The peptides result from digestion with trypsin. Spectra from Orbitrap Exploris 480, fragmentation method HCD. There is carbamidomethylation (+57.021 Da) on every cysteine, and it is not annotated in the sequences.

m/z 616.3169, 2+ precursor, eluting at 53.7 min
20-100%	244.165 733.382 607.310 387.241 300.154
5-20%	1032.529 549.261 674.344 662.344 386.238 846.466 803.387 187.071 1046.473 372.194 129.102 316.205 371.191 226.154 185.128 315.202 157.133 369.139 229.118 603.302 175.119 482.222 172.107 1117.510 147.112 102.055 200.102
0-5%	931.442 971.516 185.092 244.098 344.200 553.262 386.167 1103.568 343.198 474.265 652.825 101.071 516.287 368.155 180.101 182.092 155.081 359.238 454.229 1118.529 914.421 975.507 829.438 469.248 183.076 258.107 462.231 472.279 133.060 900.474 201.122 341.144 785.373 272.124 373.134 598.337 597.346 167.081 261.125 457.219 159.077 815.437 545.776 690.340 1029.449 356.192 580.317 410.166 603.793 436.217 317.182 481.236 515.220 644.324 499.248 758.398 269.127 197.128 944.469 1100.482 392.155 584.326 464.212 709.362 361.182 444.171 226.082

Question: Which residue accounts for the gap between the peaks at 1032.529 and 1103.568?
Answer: The gap is 71.039, which matches alanine (A), residue mass 71.037.

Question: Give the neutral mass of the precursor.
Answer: Subtract 1.00728 from the m/z and multiply the result by 2: 1230.619 Da.

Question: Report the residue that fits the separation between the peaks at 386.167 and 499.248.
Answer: Between the peaks lies a gap of 113.081, matching leucine or isoleucine (L/I), for which the residue mass is 113.084.

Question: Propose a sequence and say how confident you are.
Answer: QAGEIAISTGER (99%)

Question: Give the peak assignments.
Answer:
101.071	a1
102.055	Imm-E
172.107	a2
175.119	y1
182.092	b2-H2O
183.076	b2-NH3
200.102	b2
258.107	internal-AGE
300.154	internal-GEI
361.182	y3
368.155	b4-H2O
369.139	b4-NH3
371.191	internal-AGEI
386.167	b4
462.231	y4
481.236	b5-H2O
482.222	b5-NH3
499.248	b5
549.261	y5
553.262	b6-NH3
607.310	p-H2O²⁺
662.344	y6
733.382	y7
829.438	y8-NH3
846.466	y8
975.507	y9
1032.529	y10
1103.568	y11

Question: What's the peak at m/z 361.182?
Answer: Ion y3 is the peak at m/z 361.182: the last 3 residues (GER), charge 1+.

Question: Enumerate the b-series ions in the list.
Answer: b2, b4 and b5.

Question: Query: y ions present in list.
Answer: y1, y3, y4, y5, y6, y7, y8, y9, y10 and y11.